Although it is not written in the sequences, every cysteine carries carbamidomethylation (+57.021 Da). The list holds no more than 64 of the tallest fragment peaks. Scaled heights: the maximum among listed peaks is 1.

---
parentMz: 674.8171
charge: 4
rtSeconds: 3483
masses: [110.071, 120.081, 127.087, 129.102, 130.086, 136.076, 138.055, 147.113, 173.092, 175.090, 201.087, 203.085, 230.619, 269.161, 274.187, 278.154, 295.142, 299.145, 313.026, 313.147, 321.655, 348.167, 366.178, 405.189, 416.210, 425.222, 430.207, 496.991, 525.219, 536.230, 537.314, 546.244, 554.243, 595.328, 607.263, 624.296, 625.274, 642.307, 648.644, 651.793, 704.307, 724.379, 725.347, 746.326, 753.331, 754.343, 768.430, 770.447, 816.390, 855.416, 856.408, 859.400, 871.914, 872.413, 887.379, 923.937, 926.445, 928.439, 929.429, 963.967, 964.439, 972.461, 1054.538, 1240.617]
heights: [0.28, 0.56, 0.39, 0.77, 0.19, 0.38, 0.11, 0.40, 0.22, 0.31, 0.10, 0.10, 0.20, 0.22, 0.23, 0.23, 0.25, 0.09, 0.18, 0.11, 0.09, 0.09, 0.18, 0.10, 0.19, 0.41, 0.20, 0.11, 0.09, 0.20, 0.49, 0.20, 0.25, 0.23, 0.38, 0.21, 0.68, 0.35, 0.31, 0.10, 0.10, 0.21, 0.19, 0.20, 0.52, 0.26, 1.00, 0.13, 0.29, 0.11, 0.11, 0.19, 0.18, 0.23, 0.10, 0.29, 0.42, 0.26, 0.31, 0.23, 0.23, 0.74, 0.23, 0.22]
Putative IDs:
* EVHGMAQPSQNNYWKAMEGIFMK (prob. 0.99)
Mods: none
Source protein: Stromal cell-derived factor 2 (SDF2, Q99470)
Protein positions: 175-197
Matched peaks:
110.071,immonium H
120.081,immonium F
129.102,y1-18
130.086,y1-17
136.076,immonium Y
147.113,y1
175.090,internal MA-28
203.085,internal MA
278.154,y2
313.147,b6(2+)
348.167,b3-18
366.178,b3
405.189,b4-18
425.222,y3
536.230,b5-18
554.243,b5
595.328,y5
607.263,b6-18
625.274,b6
648.644,y16(3+)
724.379,y6
753.331,b7
816.390,y13(2+)
855.416,y7
856.408,y22(3+)
871.914,y14-17(2+)
872.413,y14-17(2+) iso1
923.937,y15(2+)
926.445,y8
963.967,y16-17(2+)
972.461,y16(2+)
1054.538,y9
1240.617,y10

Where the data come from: The biological material was derived from Homo sapiens. Proteolysis was carried out with trypsin. The peptide ions were fragmented by HCD.